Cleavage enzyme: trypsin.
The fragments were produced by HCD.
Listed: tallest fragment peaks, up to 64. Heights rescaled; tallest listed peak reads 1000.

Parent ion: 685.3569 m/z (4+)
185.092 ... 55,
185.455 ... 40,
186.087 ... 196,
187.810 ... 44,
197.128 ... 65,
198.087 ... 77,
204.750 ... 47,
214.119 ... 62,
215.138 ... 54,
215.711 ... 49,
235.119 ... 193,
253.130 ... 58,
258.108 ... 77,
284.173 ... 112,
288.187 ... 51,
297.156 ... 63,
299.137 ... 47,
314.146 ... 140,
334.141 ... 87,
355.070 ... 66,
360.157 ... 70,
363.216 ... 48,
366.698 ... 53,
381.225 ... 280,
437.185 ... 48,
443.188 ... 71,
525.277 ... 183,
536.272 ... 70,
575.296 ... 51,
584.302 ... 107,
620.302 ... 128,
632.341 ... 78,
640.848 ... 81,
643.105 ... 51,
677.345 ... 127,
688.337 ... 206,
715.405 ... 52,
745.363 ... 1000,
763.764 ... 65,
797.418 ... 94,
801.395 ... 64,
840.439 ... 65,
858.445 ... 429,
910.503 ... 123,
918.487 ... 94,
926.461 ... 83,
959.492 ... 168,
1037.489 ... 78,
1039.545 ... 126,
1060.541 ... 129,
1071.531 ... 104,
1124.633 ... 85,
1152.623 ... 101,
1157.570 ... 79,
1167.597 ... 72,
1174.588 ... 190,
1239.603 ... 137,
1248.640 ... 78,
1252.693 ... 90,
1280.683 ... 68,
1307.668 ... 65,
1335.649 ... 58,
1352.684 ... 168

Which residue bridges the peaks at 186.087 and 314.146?
A gap of 128.059 fits glutamine (Q), residue mass 128.059.

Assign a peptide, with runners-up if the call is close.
{"NAQEIDDRPSLIIVNTTIGYGSPHK": "99%"}

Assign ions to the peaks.
internal-PS at 185.092, b2 at 186.087, internal-TI-H2O at 197.128, internal-VN at 214.119, internal-TI at 215.138, internal-PH at 235.119, internal-QE at 258.108, y2 at 284.173, b3 at 314.146, y3-H2O at 363.216, y3 at 381.225, b4 at 443.188, y5 at 525.277, b11^2+ at 620.302, y6 at 688.337, y7 at 745.363, y8-H2O at 840.439, y8 at 858.445, y9 at 959.492, y10 at 1060.541, y11-NH3 at 1157.570, y11 at 1174.588, b11 at 1239.603, b12-NH3 at 1335.649, b12 at 1352.684

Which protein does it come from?
Transketolase (tkt, Q8KBB9), residues 251 to 275.

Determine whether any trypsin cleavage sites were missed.
Missed cleavages: none.

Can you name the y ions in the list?
y2, y3, y5, y6, y7, y8, y9, y10 and y11.

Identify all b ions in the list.
b2, b3, b4, b11 and b12.